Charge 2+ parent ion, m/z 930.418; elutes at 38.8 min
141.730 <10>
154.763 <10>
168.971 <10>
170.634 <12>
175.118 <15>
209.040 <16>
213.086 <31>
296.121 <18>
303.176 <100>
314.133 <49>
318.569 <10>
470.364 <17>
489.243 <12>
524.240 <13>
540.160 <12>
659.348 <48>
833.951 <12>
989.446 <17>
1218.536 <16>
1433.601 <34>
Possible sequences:
- PDTLNTNDQSDGLADQR - 0.99
Chemical formula: C73H118N24O33 | Monoisotopic mass: 1858.8293 Da | Bonds covered: 9 of 16 | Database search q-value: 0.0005 | From protein: HTH luxR-type domain-containing protein (NITMOv2_3419, A0A0K2GFT1) | Position in protein: 2-18 | Protein's organism: Nitrospira moscoviensis | Precursor neutral mass: 1858.821 Da
Assigned peaks:
* 175.118 = y1
* 303.176 = y2
* 489.243 = y4
* 659.348 = y6
* 989.446 = y9
* 1218.536 = y11
* 1433.601 = y13
* 213.086 = b2
* 314.133 = b3
* 296.121 = b3-H2O
* 524.240 = b5-NH3

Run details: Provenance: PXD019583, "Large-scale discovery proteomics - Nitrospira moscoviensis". Biological source: Nitrospira moscoviensis. Sample details: run type: fraction series; strain: M-1; genome: NZ_CP011801.1; material: cells; medium: NOB mineral salts medium with nitrite; setting: membrane bioreactor, steady state; extract: soluble protein fraction, high pH reversed-phase fractionated; fraction: high pH fraction 1. Digestion enzyme: trypsin. The instrument was Q Exactive.